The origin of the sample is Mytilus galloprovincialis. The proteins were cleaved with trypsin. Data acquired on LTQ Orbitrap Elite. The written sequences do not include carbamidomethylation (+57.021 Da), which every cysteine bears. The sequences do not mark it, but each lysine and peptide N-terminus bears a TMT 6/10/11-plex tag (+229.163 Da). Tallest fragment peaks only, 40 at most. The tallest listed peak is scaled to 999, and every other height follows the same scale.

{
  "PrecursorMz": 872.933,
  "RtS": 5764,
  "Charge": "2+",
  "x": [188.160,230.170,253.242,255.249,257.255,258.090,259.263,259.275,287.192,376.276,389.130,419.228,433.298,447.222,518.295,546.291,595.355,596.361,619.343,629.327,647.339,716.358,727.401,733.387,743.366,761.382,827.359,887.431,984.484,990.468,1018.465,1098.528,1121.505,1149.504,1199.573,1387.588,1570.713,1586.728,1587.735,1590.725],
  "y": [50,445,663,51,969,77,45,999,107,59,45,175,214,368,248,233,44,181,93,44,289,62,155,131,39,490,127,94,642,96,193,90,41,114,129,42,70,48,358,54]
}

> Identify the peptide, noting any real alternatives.
1. GCVTNPCMYGK (99%)

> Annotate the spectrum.
376.276 = y1; 433.298 = y2; 596.361 = y3; 727.401 = y4; 887.431 = y5; 984.484 = y6; 1098.528 = y7; 1199.573 = y8; 287.192 = b1; 447.222 = b2; 546.291 = b3; 647.339 = b4; 761.382 = b5; 1018.465 = b7; 1149.504 = b8; 629.327 = b4-H2O; 743.366 = b5-H2O; 419.228 = a2; 518.295 = a3; 619.343 = a4; 733.387 = a5; 990.468 = a7; 1121.505 = a8; 258.090 = internal PC; 389.130 = internal PCM; 230.170 = intact tag

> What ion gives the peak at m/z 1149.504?
The signal at m/z 1149.504 corresponds to b8, namely the first 8 residues (GCVTNPCM), charge 1+.